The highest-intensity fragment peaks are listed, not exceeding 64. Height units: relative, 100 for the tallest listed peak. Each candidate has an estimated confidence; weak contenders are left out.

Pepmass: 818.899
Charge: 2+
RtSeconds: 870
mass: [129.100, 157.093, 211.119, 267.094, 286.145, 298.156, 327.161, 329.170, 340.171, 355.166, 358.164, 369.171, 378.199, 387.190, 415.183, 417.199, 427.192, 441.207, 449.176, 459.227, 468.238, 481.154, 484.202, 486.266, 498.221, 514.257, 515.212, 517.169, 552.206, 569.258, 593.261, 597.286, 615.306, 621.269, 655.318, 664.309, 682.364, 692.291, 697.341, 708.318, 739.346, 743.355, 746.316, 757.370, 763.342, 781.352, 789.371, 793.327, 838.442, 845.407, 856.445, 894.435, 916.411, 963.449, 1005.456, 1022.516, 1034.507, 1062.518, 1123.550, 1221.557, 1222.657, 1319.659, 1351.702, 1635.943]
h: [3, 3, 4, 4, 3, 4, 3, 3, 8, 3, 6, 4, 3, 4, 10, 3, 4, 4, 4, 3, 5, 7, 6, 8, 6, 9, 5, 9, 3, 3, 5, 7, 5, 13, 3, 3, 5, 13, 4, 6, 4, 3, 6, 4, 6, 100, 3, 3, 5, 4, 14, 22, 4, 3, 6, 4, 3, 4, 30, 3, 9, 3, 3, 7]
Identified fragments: 298.156 = y3 | 427.192 = y4 | 781.352 = y7 | 894.435 = y8 | 1022.516 = y9 | 1123.550 = y10 | 1222.657 = y11 | 1351.702 = y12 | 157.093 = b2 | 286.145 = b3 | 415.183 = b4 | 514.257 = b5 | 615.306 = b6 | 743.355 = b7 | 856.445 = b8 | 763.342 = y7-H2O | 1005.456 = y9-NH3 | 597.286 = b6-H2O | 838.442 = b8-H2O | 129.100 = a2 | 387.190 = a4 | 486.266 = a5 | 355.166 = PQE internal | 358.164 = VEE internal | 484.202 = PQEE internal | 621.269 = PQEEH internal
What it could be:
#1 GVEEVTQIPQEEHAA (prob. 0.99)
Modified residues: none | Calculated mass: 1635.7740 Da | Protein: Disintegrin and metalloproteinase domain-containing protein 10 (ADAM10, O14672) | Neutral mass: 1635.783 Da

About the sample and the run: The origin of the sample is Homo sapiens. Conditions of this sample: run type: fraction series; strain: IHW09093; material: HLA-homozygous B lymphoblastoid cells; medium: RPMI with 15% fetal bovine serum and sodium pyruvate; extract: HLA-DQ-bound peptides (SPVL3 antibody affinity eluate); fraction: RP-HPLC fraction 19. Proteolytic digestion was not part of the sample preparation. These spectra were measured on TripleTOF 5600.